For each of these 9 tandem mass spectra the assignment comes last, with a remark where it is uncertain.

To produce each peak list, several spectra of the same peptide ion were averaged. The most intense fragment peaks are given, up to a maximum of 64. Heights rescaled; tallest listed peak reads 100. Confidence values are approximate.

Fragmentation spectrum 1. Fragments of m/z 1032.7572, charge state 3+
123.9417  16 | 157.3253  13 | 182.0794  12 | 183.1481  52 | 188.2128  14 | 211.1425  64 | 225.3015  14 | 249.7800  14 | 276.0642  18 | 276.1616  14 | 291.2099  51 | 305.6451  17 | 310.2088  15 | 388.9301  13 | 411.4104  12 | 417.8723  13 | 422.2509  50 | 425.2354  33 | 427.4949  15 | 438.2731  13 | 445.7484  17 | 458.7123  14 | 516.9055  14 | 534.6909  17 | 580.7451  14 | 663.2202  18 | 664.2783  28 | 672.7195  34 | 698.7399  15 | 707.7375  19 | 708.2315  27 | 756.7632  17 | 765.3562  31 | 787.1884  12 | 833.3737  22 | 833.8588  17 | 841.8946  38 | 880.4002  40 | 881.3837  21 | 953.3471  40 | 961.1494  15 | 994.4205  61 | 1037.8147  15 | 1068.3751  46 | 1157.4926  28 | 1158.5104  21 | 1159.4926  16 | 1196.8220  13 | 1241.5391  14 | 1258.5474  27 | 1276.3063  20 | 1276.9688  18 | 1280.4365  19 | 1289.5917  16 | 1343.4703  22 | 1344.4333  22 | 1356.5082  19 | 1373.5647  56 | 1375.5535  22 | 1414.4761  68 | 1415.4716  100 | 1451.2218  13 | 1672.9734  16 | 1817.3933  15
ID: (+144.10)-WADM(+15.99)C(+57.02)EDC(+57.02)DAPLVDTYNDNNDMK(+144.10)
Estimated confidence: 75%
Other possibilities: (+144.10)-W(+15.99)ADMC(+57.02)EDC(+57.02)DAPLVDTYNDNNDMK(+144.10) (prob. 25%)
The doubt is over which residue is modified.
Fragment matches (best match):
| m/z | ion |
|---|---|
| 183.1481 | int. PL-CO |
| 211.1425 | int. PL |
| 276.0642 | int. DC(+57.02) |
| 291.2099 | y1 |
| 310.2088 | int. PLV |
| 422.2509 | y2 |
| 425.2354 | int. PLVD |
| 664.2783 | b4 |
| 765.3562 | y5 |
| 833.3737 | y13-NH3++ |
| 841.8946 | y13++ |
| 880.4002 | y6 |
| 953.3471 | b6 |
| 994.4205 | y7 |
| 1068.3751 | b7 |
| 1157.4926 | y8 |
| 1158.5104 | y8 13C |
| 1241.5391 | y9-NH3 |
| 1258.5474 | y9 |
| 1343.4703 | b9 |
| 1356.5082 | y10-NH3 |
| 1373.5647 | y10 |
| 1414.4761 | b10 |
| 1415.4716 | b10 13C |

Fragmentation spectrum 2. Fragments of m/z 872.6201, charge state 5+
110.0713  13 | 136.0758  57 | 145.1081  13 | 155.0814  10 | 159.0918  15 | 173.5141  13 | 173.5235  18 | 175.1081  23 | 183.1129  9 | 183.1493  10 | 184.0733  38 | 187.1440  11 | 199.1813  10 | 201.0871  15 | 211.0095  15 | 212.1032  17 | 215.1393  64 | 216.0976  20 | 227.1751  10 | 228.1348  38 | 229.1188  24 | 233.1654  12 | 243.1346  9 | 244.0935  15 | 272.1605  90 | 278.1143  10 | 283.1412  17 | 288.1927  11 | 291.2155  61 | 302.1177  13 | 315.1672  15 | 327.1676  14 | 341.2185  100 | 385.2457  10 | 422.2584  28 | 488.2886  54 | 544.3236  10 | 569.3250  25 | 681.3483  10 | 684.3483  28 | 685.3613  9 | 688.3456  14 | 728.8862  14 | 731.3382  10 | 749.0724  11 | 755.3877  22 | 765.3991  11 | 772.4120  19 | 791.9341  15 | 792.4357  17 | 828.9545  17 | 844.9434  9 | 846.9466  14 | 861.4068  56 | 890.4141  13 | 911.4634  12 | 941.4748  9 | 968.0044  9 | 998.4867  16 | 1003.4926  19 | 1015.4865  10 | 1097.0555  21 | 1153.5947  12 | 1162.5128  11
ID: (+144.10)-VSVNSDDPGM(+15.99)FLTNITDNYEELYTHLNFTLADFMK(+144.10)
Estimated confidence: 90%
Fragment matches:
| m/z | ion |
|---|---|
| 110.0713 | imm(H) |
| 136.0758 | imm(Y) |
| 145.1081 | tag ion |
| 291.2155 | y1 |
| 302.1177 | int. PGM(+15.99) |
| 422.2584 | y2 |
| 544.3236 | b4 |
| 569.3250 | y3 |
| 684.3483 | y4 |
| 685.3613 | y4 13C |
| 755.3877 | y5 |
| 861.4068 | b7 |
| 1015.4865 | b9 |
| 1162.5128 | b10 |

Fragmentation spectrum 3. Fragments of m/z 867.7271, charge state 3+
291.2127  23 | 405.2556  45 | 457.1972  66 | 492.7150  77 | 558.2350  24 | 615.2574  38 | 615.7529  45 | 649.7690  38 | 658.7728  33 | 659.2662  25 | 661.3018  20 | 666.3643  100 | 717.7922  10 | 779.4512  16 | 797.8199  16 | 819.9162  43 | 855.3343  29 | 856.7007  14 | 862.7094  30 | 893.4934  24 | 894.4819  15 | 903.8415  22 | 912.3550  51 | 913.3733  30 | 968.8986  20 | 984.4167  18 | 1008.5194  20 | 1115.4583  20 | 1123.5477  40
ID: (+144.10)-YTHDHDAMNSYNDNIFNNK(+144.10)
Estimated confidence: 99%
Fragment matches:
| m/z | ion |
|---|---|
| 291.2127 | y1 |
| 405.2556 | y2 |
| 457.1972 | b6++ |
| 492.7150 | b7++ |
| 558.2350 | b8++ |
| 615.2574 | b9++ |
| 615.7529 | b9++ 13C |
| 649.7690 | b10-H2O++ |
| 658.7728 | b10++ |
| 659.2662 | b10++ 13C |
| 661.3018 | b4 |
| 666.3643 | y4 |
| 779.4512 | y5 |
| 893.4934 | y6 |
| 894.4819 | y6 13C |
| 984.4167 | b7 |
| 1008.5194 | y7 |
| 1115.4583 | b8 |

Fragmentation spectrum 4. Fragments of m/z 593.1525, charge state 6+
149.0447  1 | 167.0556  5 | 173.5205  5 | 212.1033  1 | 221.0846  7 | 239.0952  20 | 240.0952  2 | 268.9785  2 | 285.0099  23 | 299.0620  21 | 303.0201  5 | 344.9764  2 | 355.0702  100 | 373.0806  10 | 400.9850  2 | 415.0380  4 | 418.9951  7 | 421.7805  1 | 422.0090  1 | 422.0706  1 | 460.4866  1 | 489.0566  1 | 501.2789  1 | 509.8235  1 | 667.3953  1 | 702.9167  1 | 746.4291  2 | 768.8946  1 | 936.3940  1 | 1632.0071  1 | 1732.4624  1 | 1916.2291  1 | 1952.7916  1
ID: (+144.10)-VADALTNAVAHVDDMPNALSALSDLHAHK(+144.10)LR
Estimated confidence: 60%
Fragment matches:
| m/z | ion |
|---|---|
| 501.2789 | b4 |
| 509.8235 | y7++ |
| 667.3953 | y10++ |
| 702.9167 | y11++ |
| 746.4291 | y12++ |
| 768.8946 | b14++ |

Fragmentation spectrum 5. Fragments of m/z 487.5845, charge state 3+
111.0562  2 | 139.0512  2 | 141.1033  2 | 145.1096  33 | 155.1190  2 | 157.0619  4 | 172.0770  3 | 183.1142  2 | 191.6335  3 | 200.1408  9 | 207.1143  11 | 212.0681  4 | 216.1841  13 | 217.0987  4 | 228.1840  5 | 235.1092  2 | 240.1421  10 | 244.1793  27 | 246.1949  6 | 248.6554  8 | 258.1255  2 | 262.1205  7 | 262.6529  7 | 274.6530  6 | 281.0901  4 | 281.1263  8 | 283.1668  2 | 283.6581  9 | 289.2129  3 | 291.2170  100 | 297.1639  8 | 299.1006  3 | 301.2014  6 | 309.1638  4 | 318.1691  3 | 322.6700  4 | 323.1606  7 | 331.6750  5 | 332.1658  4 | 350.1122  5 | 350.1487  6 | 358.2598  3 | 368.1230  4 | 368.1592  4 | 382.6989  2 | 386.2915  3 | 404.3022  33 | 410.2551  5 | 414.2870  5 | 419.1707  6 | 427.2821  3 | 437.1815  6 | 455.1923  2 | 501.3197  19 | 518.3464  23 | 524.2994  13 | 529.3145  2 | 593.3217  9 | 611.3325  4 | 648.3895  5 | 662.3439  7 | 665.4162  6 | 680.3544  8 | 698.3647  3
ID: (+144.10)-VPS(+79.97)NSSFNIK(+144.10)
Estimated confidence: 95%
Fragment matches:
| m/z | ion |
|---|---|
| 145.1096 | tag ion |
| 207.1143 | int. SF-CO |
| 216.1841 | a1 |
| 217.0987 | int. SF-H2O |
| 235.1092 | int. SF |
| 244.1793 | b1 |
| 262.1205 | int. FN |
| 291.2170 | y1 |
| 386.2915 | y2-H2O |
| 404.3022 | y2 |
| 410.2551 | b3-H3PO4 |
| 501.3197 | y3-NH3 |
| 518.3464 | y3 |
| 524.2994 | b4-H3PO4 |
| 611.3325 | b5-H3PO4 |
| 648.3895 | y4-NH3 |
| 665.4162 | y4 |
| 698.3647 | b6-H3PO4 |

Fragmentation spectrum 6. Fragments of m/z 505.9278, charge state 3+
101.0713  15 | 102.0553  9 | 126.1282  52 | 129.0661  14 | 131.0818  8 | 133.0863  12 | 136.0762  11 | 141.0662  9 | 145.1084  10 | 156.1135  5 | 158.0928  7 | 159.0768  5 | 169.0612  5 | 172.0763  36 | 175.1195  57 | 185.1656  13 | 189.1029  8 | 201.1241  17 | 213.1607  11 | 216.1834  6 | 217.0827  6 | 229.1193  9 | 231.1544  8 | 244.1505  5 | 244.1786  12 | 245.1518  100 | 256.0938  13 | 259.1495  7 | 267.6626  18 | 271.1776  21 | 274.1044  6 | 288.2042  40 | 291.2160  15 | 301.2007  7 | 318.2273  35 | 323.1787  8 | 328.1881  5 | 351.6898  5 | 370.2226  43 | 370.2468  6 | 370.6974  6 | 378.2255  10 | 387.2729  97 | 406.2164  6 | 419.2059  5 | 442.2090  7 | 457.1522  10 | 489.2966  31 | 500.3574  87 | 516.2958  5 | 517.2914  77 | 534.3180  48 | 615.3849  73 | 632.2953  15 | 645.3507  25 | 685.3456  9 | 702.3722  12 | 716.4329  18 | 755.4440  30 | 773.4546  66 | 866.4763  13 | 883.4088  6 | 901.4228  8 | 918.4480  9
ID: (+144.10)-VGS(+79.97)FQGTDIVIR
Estimated confidence: 99%
Fragment matches:
| m/z | ion |
|---|---|
| 101.0713 | imm(Q) |
| 131.0818 | int. GT-CO |
| 141.0662 | int. GT-H2O |
| 145.1084 | tag ion |
| 158.0928 | y1-NH3 |
| 159.0768 | int. GT |
| 175.1195 | y1 |
| 185.1656 | int. IV-CO |
| 201.1241 | int. DI-CO |
| 213.1607 | int. IV |
| 216.1834 | a1 |
| 217.0827 | int. TD |
| 229.1193 | int. DI |
| 244.1786 | b1 |
| 256.0938 | int. GTD-H2O |
| 271.1776 | y2-NH3 |
| 274.1044 | int. GTD |
| 288.2042 | y2 |
| 301.2007 | b2 |
| 328.1881 | int. DIV |
| 370.2226 | b3-H3PO4 |
| 370.2468 | y3-NH3 |
| 378.2255 | y7-H2O++ |
| 387.2729 | y3 |
| 500.3574 | y4 |
| 517.2914 | b4-H3PO4 |
| 615.3849 | y5 |
| 645.3507 | b5-H3PO4 |
| 702.3722 | b6-H3PO4 |
| 716.4329 | y6 |
| 755.4440 | y7-H2O |
| 773.4546 | y7 |
| 918.4480 | b8-H3PO4 |

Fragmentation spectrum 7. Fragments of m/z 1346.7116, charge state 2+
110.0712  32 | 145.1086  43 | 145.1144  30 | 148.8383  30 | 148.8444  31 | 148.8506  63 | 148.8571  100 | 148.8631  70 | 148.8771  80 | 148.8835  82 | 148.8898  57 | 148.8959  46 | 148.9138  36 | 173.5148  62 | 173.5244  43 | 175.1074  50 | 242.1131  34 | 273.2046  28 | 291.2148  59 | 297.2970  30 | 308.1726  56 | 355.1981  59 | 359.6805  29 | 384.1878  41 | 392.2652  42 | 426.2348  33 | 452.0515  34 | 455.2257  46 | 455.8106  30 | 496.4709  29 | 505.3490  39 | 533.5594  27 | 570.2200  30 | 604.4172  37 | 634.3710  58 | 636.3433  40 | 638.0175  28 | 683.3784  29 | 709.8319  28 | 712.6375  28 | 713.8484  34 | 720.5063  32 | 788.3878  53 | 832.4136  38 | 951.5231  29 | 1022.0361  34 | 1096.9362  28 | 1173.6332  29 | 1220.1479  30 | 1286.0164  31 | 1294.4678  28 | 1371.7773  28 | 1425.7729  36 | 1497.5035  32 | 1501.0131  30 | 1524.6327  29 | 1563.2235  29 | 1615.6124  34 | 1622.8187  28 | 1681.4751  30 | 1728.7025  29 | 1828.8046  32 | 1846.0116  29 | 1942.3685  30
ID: (+144.10)-YVLNVEQNIMDGFFHHVLTK(+144.10)
Estimated confidence: 90%
Fragment matches:
| m/z | ion |
|---|---|
| 110.0712 | imm(H) |
| 145.1086 | tag ion |
| 273.2046 | y1-H2O |
| 291.2148 | y1 |
| 308.1726 | b1 |
| 392.2652 | y2 |
| 505.3490 | y3 |
| 604.4172 | y4 |
| 634.3710 | b4 |

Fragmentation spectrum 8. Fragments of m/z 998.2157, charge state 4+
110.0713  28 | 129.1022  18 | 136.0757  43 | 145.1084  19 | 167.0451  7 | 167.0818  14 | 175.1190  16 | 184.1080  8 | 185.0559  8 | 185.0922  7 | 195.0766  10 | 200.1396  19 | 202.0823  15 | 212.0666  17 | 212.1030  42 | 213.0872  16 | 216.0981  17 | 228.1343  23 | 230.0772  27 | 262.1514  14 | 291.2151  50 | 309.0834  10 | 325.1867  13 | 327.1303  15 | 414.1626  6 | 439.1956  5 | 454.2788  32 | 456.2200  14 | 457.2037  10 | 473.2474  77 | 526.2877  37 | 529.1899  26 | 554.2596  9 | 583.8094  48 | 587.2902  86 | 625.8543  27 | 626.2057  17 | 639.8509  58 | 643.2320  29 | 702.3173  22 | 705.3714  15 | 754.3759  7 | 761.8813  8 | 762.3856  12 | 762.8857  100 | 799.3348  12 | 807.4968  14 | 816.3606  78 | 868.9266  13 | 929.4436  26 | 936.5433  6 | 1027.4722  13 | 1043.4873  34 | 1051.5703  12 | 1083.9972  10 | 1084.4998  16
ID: (+144.10)-YNLK(+144.10)EDNIMDPDNSDNPNINDNLNINDNPNSR
Estimated confidence: 99%
Fragment matches:
| m/z | ion |
|---|---|
| 136.0757 | imm(Y) |
| 145.1084 | tag ion |
| 175.1190 | y1 |
| 184.1080 | int. NP-CO |
| 185.0922 | int. DP-CO |
| 200.1396 | int. NL-CO |
| 202.0823 | int. NS |
| 212.1030 | int. NP |
| 213.0872 | int. DP |
| 228.1343 | int. NL |
| 230.0772 | int. DN |
| 262.1514 | y2 |
| 325.1867 | int. PNI |
| 327.1303 | int. PDN |
| 414.1626 | int. PDNS |
| 456.2200 | y4-NH3 |
| 457.2037 | int. NIND |
| 473.2474 | y4 |
| 526.2877 | b6++ |
| 529.1899 | int. PDNSD |
| 554.2596 | int. PNIND |
| 587.2902 | y5 |
| 639.8509 | b8++ |
| 643.2320 | int. PDNSDN |
| 702.3173 | y6 |
| 705.3714 | b9++ |
| 754.3759 | b10-NH3++ |
| 762.8857 | b10++ |
| 799.3348 | y7-NH3 |
| 807.4968 | b4 |
| 816.3606 | y7 |
| 868.9266 | b12++ |
| 929.4436 | y8 |
| 936.5433 | b5 |
| 1043.4873 | y9 |
| 1051.5703 | b6 |
| 1083.9972 | b16++ |
| 1084.4998 | b16++ 13C |

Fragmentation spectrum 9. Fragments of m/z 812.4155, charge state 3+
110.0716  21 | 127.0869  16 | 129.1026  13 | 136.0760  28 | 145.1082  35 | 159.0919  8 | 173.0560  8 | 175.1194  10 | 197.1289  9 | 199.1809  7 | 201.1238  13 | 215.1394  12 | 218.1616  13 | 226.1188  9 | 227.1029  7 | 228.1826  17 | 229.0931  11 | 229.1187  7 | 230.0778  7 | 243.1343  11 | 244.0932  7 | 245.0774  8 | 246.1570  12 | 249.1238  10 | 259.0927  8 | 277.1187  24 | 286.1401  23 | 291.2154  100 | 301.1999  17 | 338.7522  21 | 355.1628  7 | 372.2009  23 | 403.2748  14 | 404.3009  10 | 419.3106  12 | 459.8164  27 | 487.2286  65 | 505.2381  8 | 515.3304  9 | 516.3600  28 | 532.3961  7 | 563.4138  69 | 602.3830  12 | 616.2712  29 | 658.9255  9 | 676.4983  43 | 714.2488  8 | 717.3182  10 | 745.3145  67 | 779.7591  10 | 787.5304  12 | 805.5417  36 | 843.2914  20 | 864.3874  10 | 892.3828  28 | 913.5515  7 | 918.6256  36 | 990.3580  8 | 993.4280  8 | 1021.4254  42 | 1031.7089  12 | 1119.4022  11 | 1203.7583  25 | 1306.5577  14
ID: (+144.10)-TGS(+79.97)DEEFEIGDILEIK(+144.10)K(+144.10)
Estimated confidence: 95%
Fragment matches:
| m/z | ion |
|---|---|
| 145.1082 | tag ion |
| 173.0560 | int. GD |
| 201.1238 | int. DI-CO |
| 215.1394 | int. EI-CO |
| 218.1616 | a1 |
| 229.1187 | int. DI |
| 243.1343 | int. EI |
| 245.0774 | int. DE |
| 246.1570 | b1 |
| 249.1238 | int. EF-CO |
| 259.0927 | int. EE |
| 277.1187 | int. EF |
| 286.1401 | int. IGD |
| 291.2154 | y1 |
| 338.7522 | y3++ |
| 372.2009 | b3-H3PO4 |
| 403.2748 | y4++ |
| 459.8164 | y5++ |
| 487.2286 | b4-H3PO4 |
| 515.3304 | int. EIK(+144.10) |
| 516.3600 | y6++ |
| 563.4138 | y2 |
| 602.3830 | y8++ |
| 616.2712 | b5-H3PO4 |
| 658.9255 | y9++ |
| 676.4983 | y3 |
| 714.2488 | b5 |
| 745.3145 | b6-H3PO4 |
| 779.7591 | parent-H3PO4+++ |
| 787.5304 | y4-H2O |
| 805.5417 | y4 |
| 843.2914 | b6 |
| 892.3828 | b7-H3PO4 |
| 918.6256 | y5 |
| 990.3580 | b7 |
| 1021.4254 | b8-H3PO4 |
| 1031.7089 | y6 |
| 1119.4022 | b8 |
| 1203.7583 | y8 |
| 1306.5577 | b11-H3PO4 |

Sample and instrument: Organism(s): Plasmodium falciparum. Fragmentation method: HCD.